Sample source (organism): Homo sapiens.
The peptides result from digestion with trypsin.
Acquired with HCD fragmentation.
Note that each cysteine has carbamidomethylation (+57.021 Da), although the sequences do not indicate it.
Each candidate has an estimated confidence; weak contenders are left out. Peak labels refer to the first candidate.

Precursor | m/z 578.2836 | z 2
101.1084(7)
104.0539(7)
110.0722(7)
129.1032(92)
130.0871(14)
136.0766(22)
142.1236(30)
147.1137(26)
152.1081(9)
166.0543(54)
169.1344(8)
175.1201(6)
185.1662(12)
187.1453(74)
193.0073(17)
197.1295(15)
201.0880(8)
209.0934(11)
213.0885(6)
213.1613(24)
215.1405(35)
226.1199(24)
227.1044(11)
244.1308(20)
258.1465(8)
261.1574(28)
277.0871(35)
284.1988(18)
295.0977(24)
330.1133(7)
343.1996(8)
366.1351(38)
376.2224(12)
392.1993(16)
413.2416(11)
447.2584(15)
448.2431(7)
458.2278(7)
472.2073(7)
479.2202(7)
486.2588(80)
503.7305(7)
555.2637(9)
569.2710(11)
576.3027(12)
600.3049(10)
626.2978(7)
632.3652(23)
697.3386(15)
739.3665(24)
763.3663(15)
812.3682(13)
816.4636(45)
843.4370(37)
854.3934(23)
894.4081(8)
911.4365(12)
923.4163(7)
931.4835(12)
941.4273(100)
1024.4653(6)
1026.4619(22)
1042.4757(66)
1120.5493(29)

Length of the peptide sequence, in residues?
It has 10 residues.

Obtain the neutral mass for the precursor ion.
1154.553 Da, calculated as (m/z − 1.00728) × 2.

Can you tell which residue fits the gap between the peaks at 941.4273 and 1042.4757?
Observed 101.0484, residue mass 101.0477, matched to threonine (T).

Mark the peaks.
147.1137 [y1], 376.2224 [y3], 447.2584 [y4], 576.3027 [y5], 739.3665 [y6], 854.3934 [y7], 941.4273 [y8], 1042.4757 [y9], 215.1405 [b2], 129.1032 [y1-H2O], 130.0871 [y1-NH3], 258.1465 [y2-NH3], 923.4163 [y8-H2O], 1024.4653 [y9-H2O], 197.1295 [b2-H2O], 187.1453 [a2], 366.1351 [int. SDY], 101.1084 [Imm-K], 136.0766 [Imm-Y]

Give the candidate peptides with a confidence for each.
- ITSDYQ(deam)ATQK (prob. 95%)
Looks chimeric with: KDVDAAYMNK (2+, m/z 577.78): 244.1308 [b2], 261.1574 [y2], 343.1996 [b3], 392.1993 [y3], 458.2278 [b4], 555.2637 [y4], 600.3049 [b6], 626.2978 [y5], 697.3386 [y6], 763.3663 [b7], 812.3682 [y7], 894.4081 [b8], 911.4365 [y8], 1026.4619 [y9]